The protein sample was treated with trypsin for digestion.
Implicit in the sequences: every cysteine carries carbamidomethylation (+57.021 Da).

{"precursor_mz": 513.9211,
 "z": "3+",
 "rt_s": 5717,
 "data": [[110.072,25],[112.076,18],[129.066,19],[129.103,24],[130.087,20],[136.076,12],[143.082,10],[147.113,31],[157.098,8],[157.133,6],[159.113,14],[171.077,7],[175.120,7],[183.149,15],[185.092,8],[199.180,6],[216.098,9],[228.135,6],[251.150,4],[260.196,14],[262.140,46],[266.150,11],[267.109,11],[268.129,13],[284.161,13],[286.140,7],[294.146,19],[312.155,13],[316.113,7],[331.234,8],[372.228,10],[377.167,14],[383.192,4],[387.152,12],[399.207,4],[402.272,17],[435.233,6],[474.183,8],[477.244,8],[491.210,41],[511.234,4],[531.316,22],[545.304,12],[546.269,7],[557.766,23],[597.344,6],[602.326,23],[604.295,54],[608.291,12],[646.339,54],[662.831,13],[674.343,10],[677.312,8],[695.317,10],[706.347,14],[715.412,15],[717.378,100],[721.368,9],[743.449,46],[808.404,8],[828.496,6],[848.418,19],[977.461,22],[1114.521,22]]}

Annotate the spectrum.
y1 +K = 147.113 | y2 +D = 262.140 | y3 +D = 377.167 | y4 +N = 491.210 | y5 +L = 604.295 | y6 +I = 717.378 | y7 +M = 848.418 | y8 +E = 977.461 | y9 +H = 1114.521 | y9++ = 557.766 | y11++ +PI = 662.831 | y12++ +S = 706.347 | b2 +GA = 129.066 | b3 +S = 216.098 | y1-H2O = 129.103 | y1-NH3 = 130.087 | y4-NH3 = 474.183 | SP-CO internal = 157.098 | SP internal = 185.092 | LN internal = 228.135 | IH internal = 251.150 | HE internal = 267.109 | SPIH internal = 435.233 | PIHE internal = 477.244 | IHEM internal = 511.234 | PIHEM internal = 608.291 | PIHEMI internal = 721.368 | H immonium = 110.072

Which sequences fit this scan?
  GASPIHEMILNDDK 99%

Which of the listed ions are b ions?
b2 and b3.

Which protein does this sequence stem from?
Methionyl-tRNA formyltransferase (fmt, A0A1Q9JC29, Helicobacter pylori), residues 119 to 132; number of other genes with the same peptide: 1.